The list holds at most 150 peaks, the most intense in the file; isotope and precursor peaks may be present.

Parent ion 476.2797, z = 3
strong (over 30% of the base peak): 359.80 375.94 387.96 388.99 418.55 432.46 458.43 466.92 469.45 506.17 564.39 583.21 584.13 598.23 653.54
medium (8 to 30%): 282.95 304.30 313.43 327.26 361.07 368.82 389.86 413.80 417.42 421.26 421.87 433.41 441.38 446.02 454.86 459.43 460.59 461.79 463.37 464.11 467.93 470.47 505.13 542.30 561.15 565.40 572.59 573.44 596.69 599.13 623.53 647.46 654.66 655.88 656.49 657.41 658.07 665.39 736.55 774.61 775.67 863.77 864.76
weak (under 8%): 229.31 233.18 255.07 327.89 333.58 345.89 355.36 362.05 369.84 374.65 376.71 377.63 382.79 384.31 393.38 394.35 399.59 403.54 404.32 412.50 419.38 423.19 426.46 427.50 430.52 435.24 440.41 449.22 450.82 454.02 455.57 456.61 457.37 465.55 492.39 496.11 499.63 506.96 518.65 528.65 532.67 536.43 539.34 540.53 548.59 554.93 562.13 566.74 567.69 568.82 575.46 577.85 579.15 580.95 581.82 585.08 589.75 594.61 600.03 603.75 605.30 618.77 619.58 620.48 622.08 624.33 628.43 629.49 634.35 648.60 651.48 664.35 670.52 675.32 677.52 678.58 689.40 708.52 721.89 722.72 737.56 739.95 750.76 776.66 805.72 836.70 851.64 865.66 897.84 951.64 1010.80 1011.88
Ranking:
- IFAHIAPIFLER, probability 0.99
Elemental formula: C70H107N17O15
Precursor mass error: +2.8 ppm
Intensity explained: 30%
Bond coverage: 6 of 11
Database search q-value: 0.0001
Order not shown by the fragments: I1-H4, I5-A6, E11-R12
Explained peaks: 282.95 [y4++ or b5-H2O++] | 304.30 [y2] | 327.26 [b6++] | 375.94 [b7++] | 387.96 [y6++] | 417.42 [y3] | 432.46 [b8++] | 441.38 [a4] | 469.45 [b4] | 470.47 [b4 iso1] | 506.17 [b9++] | 564.39 [y4] | 565.40 [y4 iso1] | 653.54 [b6] | 654.66 [b6 iso1] | 677.52 [y5] | 774.61 [y6] | 775.67 [y6 iso1] | 863.77 [b8] | 864.76 [b8 iso1] | 1010.80 [b9] | 1011.88 [b9 iso1]

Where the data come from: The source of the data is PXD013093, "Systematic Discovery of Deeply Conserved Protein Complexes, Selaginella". The sample comes from Selaginella moellendorffii. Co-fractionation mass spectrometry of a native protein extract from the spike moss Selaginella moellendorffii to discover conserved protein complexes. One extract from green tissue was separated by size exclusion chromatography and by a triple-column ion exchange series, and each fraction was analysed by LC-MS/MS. Experimental condition: run type: fraction series; material: green tissue; extract: native protein extract, size exclusion chromatography; fraction: SEC fraction 20. Digested with trypsin. The mass spectrometer used for acquisition was Orbitrap Fusion Lumos. Fragment tolerance: 0.5 m/z.